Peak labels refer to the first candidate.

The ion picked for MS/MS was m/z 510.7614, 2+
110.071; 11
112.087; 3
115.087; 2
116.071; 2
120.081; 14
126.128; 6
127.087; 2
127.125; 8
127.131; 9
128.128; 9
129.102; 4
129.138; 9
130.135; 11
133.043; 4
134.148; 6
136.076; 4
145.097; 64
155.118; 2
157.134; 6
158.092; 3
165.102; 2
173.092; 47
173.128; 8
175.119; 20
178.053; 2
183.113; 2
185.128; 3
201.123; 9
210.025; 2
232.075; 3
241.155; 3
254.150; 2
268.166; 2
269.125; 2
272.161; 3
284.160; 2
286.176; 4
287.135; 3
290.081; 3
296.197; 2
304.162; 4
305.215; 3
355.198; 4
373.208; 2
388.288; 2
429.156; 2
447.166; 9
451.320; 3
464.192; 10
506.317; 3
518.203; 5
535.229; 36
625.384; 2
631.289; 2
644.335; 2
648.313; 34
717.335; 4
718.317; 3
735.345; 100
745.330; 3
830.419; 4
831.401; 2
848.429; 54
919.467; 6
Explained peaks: 175.119 (y1 +R); 304.162 (y2 +E); 464.192 (y3 +C(+57.02)); 535.229 (y4 +A); 648.313 (y5 +L); 735.345 (y6 +S); 848.429 (y7 +L); 919.467 (y8 +A); 173.092 (b2 +TA); 286.176 (b3 +L); 373.208 (b4 +S); 158.092 (y1-17); 287.135 (y2-17); 447.166 (y3-17); 518.203 (y4-17); 631.289 (y5-17); 717.335 (y6-18); 718.317 (y6-17); 830.419 (y7-18); 831.401 (y7-17); 268.166 (b3-18); 355.198 (b4-18); 145.097 (a2); 157.134 (internal-AL-28); 173.128 (internal-LS-28); 183.113 (internal-LS-18); 185.128 (internal-AL); 201.123 (internal-LS); 232.075 (internal-AC(+57.02)); 254.150 (internal-ALS-18); 272.161 (internal-ALS); 290.081 (internal-C(+57.02)E); 112.087 (imm. R-17); 133.043 (imm. C(cam))
Candidate peptides:
1) TALSLAC(+57.02)ER - almost certain, 99%
Modifications: carbamidomethylation on C7; Chemical formula: C41H73N13O15S; Monoisotopic mass: 1019.5070 Da; Mass error: +1.2 ppm; Share of listed intensity explained: 78%; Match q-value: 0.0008; Protein match: Ankyrin repeat domain-containing protein 63 (Ankrd63, A2ARS0); Measured neutral mass: 1019.508 Da

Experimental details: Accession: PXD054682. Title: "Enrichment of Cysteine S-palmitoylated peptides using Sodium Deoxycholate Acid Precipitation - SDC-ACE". Organisms in this study: Acyrthosiphon pisum and Mus musculus. Proteins were subjected to digestion with trypsin. Fragment ions were generated by HCD.